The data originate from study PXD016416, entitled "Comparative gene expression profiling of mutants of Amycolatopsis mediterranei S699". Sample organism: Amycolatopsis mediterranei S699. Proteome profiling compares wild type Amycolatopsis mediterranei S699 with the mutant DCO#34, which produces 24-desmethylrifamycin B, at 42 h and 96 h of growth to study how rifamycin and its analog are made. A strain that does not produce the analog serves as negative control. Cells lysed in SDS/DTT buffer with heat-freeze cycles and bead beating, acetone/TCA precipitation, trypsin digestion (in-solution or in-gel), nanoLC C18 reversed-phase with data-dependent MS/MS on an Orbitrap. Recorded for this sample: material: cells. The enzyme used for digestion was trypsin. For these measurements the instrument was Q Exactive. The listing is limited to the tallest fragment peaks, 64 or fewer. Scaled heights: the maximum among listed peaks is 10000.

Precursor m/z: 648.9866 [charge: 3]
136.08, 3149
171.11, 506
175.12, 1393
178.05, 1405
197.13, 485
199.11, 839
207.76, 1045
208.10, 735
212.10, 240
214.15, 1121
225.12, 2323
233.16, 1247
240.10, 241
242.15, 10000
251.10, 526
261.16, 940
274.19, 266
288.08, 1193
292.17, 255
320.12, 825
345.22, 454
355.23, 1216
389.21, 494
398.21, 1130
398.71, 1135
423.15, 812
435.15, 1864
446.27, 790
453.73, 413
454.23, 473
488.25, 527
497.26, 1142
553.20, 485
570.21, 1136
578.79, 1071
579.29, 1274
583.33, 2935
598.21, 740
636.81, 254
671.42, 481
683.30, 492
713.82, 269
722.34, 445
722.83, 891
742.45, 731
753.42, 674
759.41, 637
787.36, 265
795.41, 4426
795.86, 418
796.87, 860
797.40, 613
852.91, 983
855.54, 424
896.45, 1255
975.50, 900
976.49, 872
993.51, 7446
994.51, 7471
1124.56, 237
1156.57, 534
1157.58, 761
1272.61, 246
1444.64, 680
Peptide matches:
  IQIFGDDYPTPDHTAVR: 0.99
Calculated mass: 1943.9377 Da
Error: +0.1 ppm
Matched intensity: 77%
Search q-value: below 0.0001
Neutral mass: 1943.938 Da
Interpreted peaks:
175.12 y1
274.19 y2
345.22 y3
446.27 y4
583.33 y5
292.17 y5++
795.41 y7
398.21 y7++
896.45 y8
993.51 y9
497.26 y9++
1156.57 y10
578.79 y10++
722.34 y13++
795.86 y14++
242.15 b2
355.23 b3
389.21 y7-H2O++
975.50 y9-H2O
976.49 y9-NH3
488.25 y9-H2O++
225.12 b2-NH3
214.15 a2
171.11 int(AV)
199.11 int(PT)
233.16 int(IF-CO)
261.16 int(IF)
288.08 int(GDD)
320.12 int(FGD)
435.15 int(FGDD)
136.08 Imm-Y
398.71 y7++ isotope
994.51 y9 isotope
1157.58 y10 isotope